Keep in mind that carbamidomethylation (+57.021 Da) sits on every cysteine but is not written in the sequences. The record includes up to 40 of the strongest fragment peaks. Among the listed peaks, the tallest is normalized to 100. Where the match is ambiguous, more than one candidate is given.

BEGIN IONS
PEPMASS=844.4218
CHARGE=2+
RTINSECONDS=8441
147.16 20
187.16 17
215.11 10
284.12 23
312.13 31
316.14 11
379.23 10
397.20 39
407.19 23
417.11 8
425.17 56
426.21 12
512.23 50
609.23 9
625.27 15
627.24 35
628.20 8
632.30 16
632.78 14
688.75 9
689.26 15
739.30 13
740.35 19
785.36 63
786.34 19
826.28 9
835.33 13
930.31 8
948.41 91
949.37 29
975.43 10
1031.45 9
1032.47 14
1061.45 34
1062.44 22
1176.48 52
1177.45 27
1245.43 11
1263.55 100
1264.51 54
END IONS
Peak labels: 147.16 y1+ +K | 397.20 y3+ +LH | 625.27 y5+ +LD | 785.36 y6+ +C | 948.41 y7+ +Y | 1061.45 y8+ +L | 1176.48 y9+ +D | 1263.55 y10+ +S | 632.30 y10++ | 689.26 y11++ +L | 739.30 y12++ +T | 312.13 b3+ +[Gln->pyro-Glu]-QVT | 425.17 b4+ +L | 627.24 b6+ +SD | 740.35 b7+ +L | 379.23 y3-H2O+ | 930.31 y7-H2O+ | 407.19 b4-H2O+ | 609.23 b6-H2O+ | 284.12 y2+ or a3+ | 512.23 y4+ or b5+ | 835.33 precursor-H2O++ | 426.21 b4+ 13C | 628.20 b6+ 13C | 786.34 y6+ 13C | 949.37 y7+ 13C | 1062.44 y8+ 13C | 1177.45 y9+ 13C | 1264.51 y10+ 13C
Candidates:
  [Gln->pyro-Glu]-QVTLSDLYCLDLHK | almost certain
Modifications: cyclisation to pyroglutamate on the N-terminus | Elemental formula: C75H118N18O24S | Calculated mass: 1686.8287 Da | Share of listed intensity explained: 88% | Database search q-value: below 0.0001 | Source protein: Kelch domain-containing protein 4 (Klhdc4, Q921I2) | Position in protein: 457-470 | Organism: Mus musculus | Observed mass: 1686.829 Da | Stretches of unproven order: Q1-V2, L10-D11, L12-H13

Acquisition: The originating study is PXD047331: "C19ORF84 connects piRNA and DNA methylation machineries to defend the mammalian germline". Organism: Mus musculus. Enzymatic digestion was performed using trypsin. Fragmentation was carried out by HCD, with Orbitrap Fusion Lumos as the instrument. The fragment scans are low resolution (about ±0.5 m/z).